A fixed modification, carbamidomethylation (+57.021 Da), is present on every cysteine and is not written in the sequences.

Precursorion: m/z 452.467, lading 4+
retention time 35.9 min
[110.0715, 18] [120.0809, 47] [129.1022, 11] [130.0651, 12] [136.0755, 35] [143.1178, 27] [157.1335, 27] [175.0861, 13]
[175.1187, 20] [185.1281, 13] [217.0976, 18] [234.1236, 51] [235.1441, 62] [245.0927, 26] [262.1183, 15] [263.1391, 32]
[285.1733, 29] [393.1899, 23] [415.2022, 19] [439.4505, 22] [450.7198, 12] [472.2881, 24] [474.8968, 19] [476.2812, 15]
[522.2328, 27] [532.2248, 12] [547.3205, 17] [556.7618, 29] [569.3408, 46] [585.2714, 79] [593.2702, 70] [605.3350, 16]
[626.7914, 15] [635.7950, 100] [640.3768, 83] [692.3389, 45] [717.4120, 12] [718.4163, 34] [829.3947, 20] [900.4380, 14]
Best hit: NFSGLTGTEAHVAESMR
Confidence in the match: 0.99
Bond coverage: 8 of 16 | Organism: Homo sapiens | Order not shown by the fragments: N1-F2, S3-E9, S15-M16
What each peak is:
[110.0715, 18][imm H] [120.0809, 47][imm F] [129.1022, 11][none] [130.0651, 12][none] [136.0755, 35][none] [143.1178, 27][none] [157.1335, 27][none] [175.0861, 13][none]
[175.1187, 20][y(1)] [185.1281, 13][none] [217.0976, 18][none] [234.1236, 51][a(2)] [235.1441, 62][none] [245.0927, 26][b(2)-NH3] [262.1183, 15][b(2)] [263.1391, 32][none]
[285.1733, 29][none] [393.1899, 23][y(3)] [415.2022, 19][y(7)^2] [439.4505, 22][none] [450.7198, 12][y(8)^2] [472.2881, 24][none] [474.8968, 19][none] [476.2812, 15][none]
[522.2328, 27][y(4)] [532.2248, 12][none] [547.3205, 17][none] [556.7618, 29][y(10)-H2O^2] [569.3408, 46][none] [585.2714, 79][y(11)-H2O^2] [593.2702, 70][y(5)] [605.3350, 16][none]
[626.7914, 15][none] [635.7950, 100][y(12)-H2O^2] [640.3768, 83][none] [692.3389, 45][y(6)] [717.4120, 12][none] [718.4163, 34][none] [829.3947, 20][y(7)] [900.4380, 14][y(8)]

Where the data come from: Sample organism: Homo sapiens. The proteins underwent trypsin digestion. Which fragmentation method? HCD.